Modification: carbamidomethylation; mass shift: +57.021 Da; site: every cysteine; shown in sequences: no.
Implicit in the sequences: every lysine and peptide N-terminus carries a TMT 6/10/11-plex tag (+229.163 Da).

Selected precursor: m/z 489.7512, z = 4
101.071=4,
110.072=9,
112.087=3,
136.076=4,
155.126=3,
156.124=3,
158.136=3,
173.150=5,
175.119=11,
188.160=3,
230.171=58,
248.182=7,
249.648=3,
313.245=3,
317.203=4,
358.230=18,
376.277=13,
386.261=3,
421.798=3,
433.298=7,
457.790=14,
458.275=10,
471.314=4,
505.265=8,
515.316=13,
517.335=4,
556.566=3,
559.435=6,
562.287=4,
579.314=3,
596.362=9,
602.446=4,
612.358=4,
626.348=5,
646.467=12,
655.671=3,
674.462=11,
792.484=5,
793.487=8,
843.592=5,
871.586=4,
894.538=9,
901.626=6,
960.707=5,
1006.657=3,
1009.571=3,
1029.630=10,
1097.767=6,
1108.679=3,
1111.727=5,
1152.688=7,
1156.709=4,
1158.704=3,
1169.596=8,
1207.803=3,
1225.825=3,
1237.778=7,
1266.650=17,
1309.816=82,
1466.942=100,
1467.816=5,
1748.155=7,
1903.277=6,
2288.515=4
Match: QM(+15.99)GQPCDAYQKR, probable
Calculated monoisotopic mass: 1954.9759 Da; Explained intensity: 25%; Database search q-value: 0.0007; Taxon: Homo sapiens; Neutral mass: 1954.976 Da
Marked peaks: 101.071 -> imm(Q) | 112.087 -> imm(R-17) | 136.076 -> imm(Y) | 175.119 -> y(1) | 230.171 -> cleaved tag | 358.230 -> b(1) | 505.265 -> b(2) | 562.287 -> b(3) | 626.348 -> b(4)-64 | 894.538 -> y(5) | 1009.571 -> y(6) | 1169.596 -> y(7) | 1266.650 -> y(8)

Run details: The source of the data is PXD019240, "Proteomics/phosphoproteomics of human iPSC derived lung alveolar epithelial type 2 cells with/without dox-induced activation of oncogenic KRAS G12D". Organism of origin: Homo sapiens. Sample details: strain: iPSC line with NKX2-1 GFP and SFTPC tdTomato reporters; material: iPSC-derived alveolar epithelial type 2 cells; genotype: doxycycline-inducible KRAS G12D in AAVS1; extract: whole proteome; tmt mix: doxycycline vs vehicle. The proteins had been digested by trypsin. What were the spectra measured on? Q Exactive HF-X. Charge deconvolution was applied to those fragments whose charge was readable.